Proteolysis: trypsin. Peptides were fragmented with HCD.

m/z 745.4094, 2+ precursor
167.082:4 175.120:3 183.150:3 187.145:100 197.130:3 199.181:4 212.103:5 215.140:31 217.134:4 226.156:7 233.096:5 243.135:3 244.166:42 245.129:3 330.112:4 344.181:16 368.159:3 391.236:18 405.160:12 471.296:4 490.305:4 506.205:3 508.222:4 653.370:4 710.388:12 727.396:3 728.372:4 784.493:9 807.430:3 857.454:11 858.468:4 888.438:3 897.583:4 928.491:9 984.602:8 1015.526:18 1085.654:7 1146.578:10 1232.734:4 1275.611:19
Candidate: C(+57.02)PFTSISIINLPK
Confidence in the match: near certain
Formula: C68H112N16O19S; Matched intensity: 25%; Bond coverage: 7 of 12; Precursor neutral mass: 1488.804 Da; Order taken from the database: C1-P2, S7-I9, N10-L11, P12-K13
Labelled peaks: y2 at 244.166, y4 at 471.296, y7 at 784.493, y8 at 897.583, y9 at 984.602, y10 at 1085.654, y11 at 1232.734, b3 at 405.160, b4 at 506.205, y2-H2O at 226.156, b8-H2O at 888.438